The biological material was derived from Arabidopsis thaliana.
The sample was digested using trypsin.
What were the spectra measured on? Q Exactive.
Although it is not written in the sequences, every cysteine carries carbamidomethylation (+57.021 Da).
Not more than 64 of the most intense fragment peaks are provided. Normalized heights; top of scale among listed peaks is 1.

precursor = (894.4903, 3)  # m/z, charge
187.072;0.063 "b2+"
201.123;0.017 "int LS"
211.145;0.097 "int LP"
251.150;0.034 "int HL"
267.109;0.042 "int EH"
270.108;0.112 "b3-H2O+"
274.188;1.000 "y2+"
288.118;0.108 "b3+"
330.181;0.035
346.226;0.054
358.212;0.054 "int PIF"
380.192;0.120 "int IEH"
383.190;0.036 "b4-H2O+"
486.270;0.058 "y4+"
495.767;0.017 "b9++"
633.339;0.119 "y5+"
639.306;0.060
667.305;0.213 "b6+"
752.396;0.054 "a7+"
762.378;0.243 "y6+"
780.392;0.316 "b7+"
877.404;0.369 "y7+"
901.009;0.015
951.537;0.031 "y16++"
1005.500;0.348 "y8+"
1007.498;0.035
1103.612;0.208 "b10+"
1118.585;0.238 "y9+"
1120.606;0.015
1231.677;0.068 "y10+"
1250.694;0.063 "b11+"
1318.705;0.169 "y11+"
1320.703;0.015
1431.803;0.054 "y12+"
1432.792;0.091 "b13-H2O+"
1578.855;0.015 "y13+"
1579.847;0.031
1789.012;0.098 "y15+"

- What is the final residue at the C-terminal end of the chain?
  R, that is, arginine.

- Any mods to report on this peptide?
  Nope.

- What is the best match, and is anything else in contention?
  - DATIEHLLPIFLSLLKDEFPDVR 99%